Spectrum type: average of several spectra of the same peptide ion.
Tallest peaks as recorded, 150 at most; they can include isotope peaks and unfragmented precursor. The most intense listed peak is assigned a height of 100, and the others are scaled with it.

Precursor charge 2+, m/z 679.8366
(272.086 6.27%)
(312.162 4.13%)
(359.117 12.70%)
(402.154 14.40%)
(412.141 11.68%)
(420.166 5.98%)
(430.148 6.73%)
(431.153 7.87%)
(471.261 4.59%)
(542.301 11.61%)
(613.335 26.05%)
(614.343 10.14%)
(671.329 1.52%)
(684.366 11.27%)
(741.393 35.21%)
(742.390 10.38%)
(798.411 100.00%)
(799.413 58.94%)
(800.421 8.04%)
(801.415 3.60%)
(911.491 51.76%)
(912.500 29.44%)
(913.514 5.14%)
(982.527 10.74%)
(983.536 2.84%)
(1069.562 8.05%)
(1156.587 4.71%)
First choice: DSSSALGGAAAAAGPR, 0.99
PTMs: none
Matched intensity: 91%
Annotated peaks: 798.411 = y10, 799.413 = y10 isotope, 911.491 = y11, 741.393 = y9, 912.500 = y11 isotope, 613.335 = y7, 359.117 = b4-H2O, 542.301 = y6, 684.366 = y8, 982.527 = y12, 742.390 = y9 isotope, 614.343 = y7 isotope, 1069.562 = y13, 800.421 = y10 2nd isotope, 430.148 = b5-H2O, 272.086 = b3-H2O, 913.514 = y11 2nd isotope, 1156.587 = y14, 471.261 = y5, 312.162 = y3-NH3, 801.415 = y10 3rd isotope, 983.536 = y12 isotope

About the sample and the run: Organism: Zea mays. Fragmentation = CID.